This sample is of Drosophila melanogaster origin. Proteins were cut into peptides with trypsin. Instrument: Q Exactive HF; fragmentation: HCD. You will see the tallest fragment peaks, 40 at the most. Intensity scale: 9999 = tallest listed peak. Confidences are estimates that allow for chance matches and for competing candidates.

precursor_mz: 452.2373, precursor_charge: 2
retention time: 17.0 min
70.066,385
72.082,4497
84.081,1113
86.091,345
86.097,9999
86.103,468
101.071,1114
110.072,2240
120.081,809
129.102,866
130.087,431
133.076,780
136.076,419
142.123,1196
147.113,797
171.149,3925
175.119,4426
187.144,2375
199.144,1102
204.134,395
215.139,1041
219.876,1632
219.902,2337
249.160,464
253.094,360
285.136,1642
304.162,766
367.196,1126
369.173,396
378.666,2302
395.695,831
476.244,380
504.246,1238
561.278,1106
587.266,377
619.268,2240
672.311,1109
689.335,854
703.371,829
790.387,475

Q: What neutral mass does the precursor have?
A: M = (m/z − 1.00728) × 2 = 902.460 Da.

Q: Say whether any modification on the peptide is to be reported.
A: The answer is no.

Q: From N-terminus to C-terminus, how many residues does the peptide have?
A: 8 amino acid residues.

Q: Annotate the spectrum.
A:
| m/z | ion |
|---|---|
| 84.08 | immonium K-NH3 |
| 86.10 | immonium L/I |
| 101.07 | immonium Q |
| 110.07 | immonium H |
| 129.10 | y1-H2O |
| 130.09 | y1-NH3 |
| 136.08 | immonium Y |
| 147.11 | y1 |
| 187.14 | a2 |
| 204.13 | y2 |
| 215.14 | b2 |
| 367.20 | y3 |
| 395.70 | y7 2+ |
| 561.28 | y5 |
| 672.31 | y6-NH3 |
| 689.34 | y6 |
| 790.39 | y7 |

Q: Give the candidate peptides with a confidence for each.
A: ITQGHYGK (0.99)

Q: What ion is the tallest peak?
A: For m/z 86.097, the assignment is immonium L/I: the immonium ion of leucine or isoleucine.

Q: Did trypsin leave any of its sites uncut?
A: None.

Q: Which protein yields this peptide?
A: Neuroglian (Nrg, P20241), residues 293 to 300; number of other genes with the same peptide: 1.